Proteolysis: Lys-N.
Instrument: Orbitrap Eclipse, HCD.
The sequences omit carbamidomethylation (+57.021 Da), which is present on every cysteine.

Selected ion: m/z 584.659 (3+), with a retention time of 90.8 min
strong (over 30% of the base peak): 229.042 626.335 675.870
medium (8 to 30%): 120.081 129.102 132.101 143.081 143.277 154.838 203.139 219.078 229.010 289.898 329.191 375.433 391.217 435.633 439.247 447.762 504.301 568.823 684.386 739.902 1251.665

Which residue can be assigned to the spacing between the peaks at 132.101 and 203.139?
Here the gap is 71.038, a match for alanine (A) with its residue mass of 71.037.

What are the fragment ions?
132.101: y1+, 143.081: AA internal, 203.139: y2+, 391.217: b7++, 439.247: b8-NH3++, 447.762: b8++, 504.301: b9++, 568.823: b10++, 626.335: b11++, 675.870: b12++, 739.902: b13++, 1251.665: b11+

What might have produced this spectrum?
#1 KRPEAAQLLEDVQAAL	almost certain

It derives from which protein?
Cysteine--tRNA ligase, cytoplasmic (CARS1, P49589), residues 118 to 133.